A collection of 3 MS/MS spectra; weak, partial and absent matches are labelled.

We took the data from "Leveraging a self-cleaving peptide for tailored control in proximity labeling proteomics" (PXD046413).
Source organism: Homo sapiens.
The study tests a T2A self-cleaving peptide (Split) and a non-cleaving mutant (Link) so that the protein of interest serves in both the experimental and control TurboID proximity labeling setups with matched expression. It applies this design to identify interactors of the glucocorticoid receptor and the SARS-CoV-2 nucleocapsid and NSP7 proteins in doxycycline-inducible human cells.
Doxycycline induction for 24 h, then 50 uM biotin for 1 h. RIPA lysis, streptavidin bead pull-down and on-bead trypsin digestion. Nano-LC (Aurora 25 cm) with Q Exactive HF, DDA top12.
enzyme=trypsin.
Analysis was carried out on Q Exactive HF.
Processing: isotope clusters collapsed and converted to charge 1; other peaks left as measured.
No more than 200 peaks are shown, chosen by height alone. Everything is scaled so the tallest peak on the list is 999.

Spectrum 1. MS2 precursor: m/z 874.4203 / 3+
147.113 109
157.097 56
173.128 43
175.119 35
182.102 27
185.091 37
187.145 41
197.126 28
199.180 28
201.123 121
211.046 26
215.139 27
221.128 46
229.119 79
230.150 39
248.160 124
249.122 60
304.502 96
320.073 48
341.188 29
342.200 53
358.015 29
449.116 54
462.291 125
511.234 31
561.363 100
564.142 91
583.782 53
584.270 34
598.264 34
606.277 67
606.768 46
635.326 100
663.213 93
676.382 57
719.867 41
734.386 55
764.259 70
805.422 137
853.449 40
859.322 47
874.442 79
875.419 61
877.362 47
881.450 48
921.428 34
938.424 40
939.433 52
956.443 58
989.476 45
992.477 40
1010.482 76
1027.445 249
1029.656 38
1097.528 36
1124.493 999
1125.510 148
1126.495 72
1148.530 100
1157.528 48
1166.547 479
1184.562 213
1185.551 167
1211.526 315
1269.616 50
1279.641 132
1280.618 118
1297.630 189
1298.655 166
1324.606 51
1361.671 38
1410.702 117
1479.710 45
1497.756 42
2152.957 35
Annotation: 147.113: y1, 157.097: internal-SP-CO, 185.091: internal-SP, 187.145: internal-LT-CO, 197.126: internal-LT-H2O, 201.123: a2, 215.139: internal-LT, 229.119: b2, 230.150: y2-H2O, 248.160: y2, 320.073: internal-PC[+119.0041], 342.200: b3, 449.116: internal-PC[+119.0041]E, 462.291: y4, 561.363: y5, 564.142: internal-PC[+119.0041]ED, 583.782: b11-H2O++, 598.264: internal-PHFES, 606.277: y10++, 663.213: internal-PC[+119.0041]EDV, 676.382: y6, 734.386: b7, 764.259: internal-PC[+119.0041]EDVT, 805.422: y7, 881.450: b8, 992.477: b9-H2O, 1010.482: b9, 1027.445: y8, 1097.528: b10, 1124.493: y9, 1166.547: b11-H2O, 1184.562: b11, 1211.526: y10, 1279.641: b12-H2O, 1297.630: b12, 1324.606: y11, 1410.702: b13, 1497.756: b14
Best match: LDLTGPHFESSILSPC[+119.0041]EDVTLTK
Assignment confidence: 40%
Close rivals: n/a

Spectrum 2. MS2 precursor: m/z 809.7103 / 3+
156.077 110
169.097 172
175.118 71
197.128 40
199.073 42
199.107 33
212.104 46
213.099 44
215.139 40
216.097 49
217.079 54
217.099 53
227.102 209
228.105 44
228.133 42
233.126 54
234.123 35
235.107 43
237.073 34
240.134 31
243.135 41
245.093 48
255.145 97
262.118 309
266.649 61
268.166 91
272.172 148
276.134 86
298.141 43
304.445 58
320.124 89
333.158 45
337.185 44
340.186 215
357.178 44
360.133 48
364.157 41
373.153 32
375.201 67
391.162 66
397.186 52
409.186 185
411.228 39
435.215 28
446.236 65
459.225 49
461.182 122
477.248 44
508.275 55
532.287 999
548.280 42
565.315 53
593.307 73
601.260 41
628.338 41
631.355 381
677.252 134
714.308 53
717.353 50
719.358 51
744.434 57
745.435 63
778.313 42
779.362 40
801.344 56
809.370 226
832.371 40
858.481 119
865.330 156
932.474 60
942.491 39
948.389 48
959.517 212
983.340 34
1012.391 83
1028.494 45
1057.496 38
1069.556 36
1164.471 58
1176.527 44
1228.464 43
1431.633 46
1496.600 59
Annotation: 156.077: y1, 213.099: y2, 234.123: a2, 245.093: b2-NH3, 262.118: b2, 268.166: internal-PAV, 298.141: internal-APE, 340.186: internal-PEL, 360.133: y3, 375.201: internal-NFL, 409.186: b3, 446.236: internal-NFLA, 461.182: y4, 508.275: internal-PELPA, 565.315: a5, 593.307: b5, 677.252: y6, 714.308: y7-CH4SO, 778.313: y7, 865.330: y8, 932.474: b8, 1012.391: y9, 1164.471: y11-CH4SO, 1228.464: y11, 1431.633: y14-CH4SO
Best match: FNFLAPELPAVSEFSTSETM(+15.99)GH
Assignment confidence: 99%
Close rivals: n/a
Elemental formula: C109H159N25O36S
Calculated monoisotopic mass: 2426.1100 Da
Share of listed intensity explained: 31%
Protein: Trifunctional enzyme subunit beta, mitochondrial (HADHB, P55084)

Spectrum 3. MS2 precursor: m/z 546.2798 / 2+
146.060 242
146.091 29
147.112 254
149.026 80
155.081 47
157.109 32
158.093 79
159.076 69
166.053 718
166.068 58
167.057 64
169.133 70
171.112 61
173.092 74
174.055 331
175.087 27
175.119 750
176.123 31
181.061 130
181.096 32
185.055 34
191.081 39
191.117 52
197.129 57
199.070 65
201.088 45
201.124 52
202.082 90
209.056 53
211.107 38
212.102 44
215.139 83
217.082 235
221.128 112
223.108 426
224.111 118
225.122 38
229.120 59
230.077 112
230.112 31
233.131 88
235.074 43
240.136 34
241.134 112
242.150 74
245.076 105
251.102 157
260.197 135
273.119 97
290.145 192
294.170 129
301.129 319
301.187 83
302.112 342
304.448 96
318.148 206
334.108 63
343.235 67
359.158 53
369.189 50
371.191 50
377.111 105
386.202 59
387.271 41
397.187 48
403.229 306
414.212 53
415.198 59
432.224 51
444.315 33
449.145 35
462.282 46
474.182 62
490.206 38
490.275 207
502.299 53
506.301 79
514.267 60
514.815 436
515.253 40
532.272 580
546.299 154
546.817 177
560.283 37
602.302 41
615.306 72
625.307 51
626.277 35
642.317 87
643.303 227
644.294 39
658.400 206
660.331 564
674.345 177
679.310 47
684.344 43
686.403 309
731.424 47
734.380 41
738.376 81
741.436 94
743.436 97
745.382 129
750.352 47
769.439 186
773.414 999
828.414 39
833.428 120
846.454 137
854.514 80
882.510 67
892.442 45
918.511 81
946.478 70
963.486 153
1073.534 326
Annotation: 157.109: y1-H2O, 158.093: y1-NH3, 175.119: y1, 176.123: y1 13C, 273.119: y2-NH3, 290.145: y2, 301.129: b2-H2O, 302.112: b2-NH3, 371.191: internal-LQE, 386.202: y3-NH3, 403.229: y3, 414.212: b3-H2O, 415.198: b3-NH3, 432.224: b3, 514.267: y4-H2O, 532.272: y4, 560.283: b4, 642.317: y5-H2O, 643.303: y5-NH3, 660.331: y5, 773.414: y6, 963.486: y7
Best match: QW(+3.99)LQEIDR
Assignment confidence: 90%
Close rivals: n/a
Elemental formula: C47H74N14O16
Calculated monoisotopic mass: 1090.5407 Da
Share of listed intensity explained: 34%